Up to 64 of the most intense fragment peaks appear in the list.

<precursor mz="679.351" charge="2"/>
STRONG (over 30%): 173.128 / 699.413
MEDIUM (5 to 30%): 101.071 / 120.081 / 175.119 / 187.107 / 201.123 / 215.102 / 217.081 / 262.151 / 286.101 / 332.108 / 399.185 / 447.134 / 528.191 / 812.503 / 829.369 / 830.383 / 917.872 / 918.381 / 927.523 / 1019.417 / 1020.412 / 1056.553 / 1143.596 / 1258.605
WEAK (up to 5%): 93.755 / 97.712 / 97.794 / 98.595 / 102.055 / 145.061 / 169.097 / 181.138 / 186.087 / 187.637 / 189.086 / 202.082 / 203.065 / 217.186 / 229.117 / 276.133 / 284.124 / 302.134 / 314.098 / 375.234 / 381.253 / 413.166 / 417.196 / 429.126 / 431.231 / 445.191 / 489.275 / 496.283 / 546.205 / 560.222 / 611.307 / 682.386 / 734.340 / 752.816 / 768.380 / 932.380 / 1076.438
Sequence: VDSEDLPLNISR
Conf.: moderate
Other possibilities: VDSEDIPLNLSR - very low
Assignments, assuming the first: 102.055 -> immonium E | 173.128 -> internal IS-CO | 175.119 -> y1+ | 187.107 -> a2+ | 189.086 -> internal SE-CO | 201.123 -> internal IS | 203.065 -> internal DS | 215.102 -> b2+ | 217.081 -> internal SE | 229.117 -> internal DL | 262.151 -> y2+ | 284.124 -> b3-H2O+ | 302.134 -> b3+ | 314.098 -> internal DSE-H2O | 332.108 -> internal DSE | 375.234 -> y3+ | 413.166 -> b4-H2O+ | 445.191 -> internal SEDL | 447.134 -> internal DSED | 489.275 -> y4+ | 528.191 -> b5-H2O+ | 546.205 -> b5+ | 682.386 -> y6-NH3+ | 699.413 -> y6+ | 812.503 -> y7+ | 927.523 -> y8+ | 1056.553 -> y9+ | 1143.596 -> y10+

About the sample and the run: In terms of species, the sample is from Homo sapiens. Sample details: strain: HCA2-hTert; material: primary fibroblasts; genotype: wild type; treatment: heavy SILAC labeling (13C6 Arg, 13C6 Lys); time: 4 days of labeling; medium: SILAC MEM with 15% dialyzed FBS; setting: confluent quiescent culture; fraction: 2. Fragmentation method: HCD.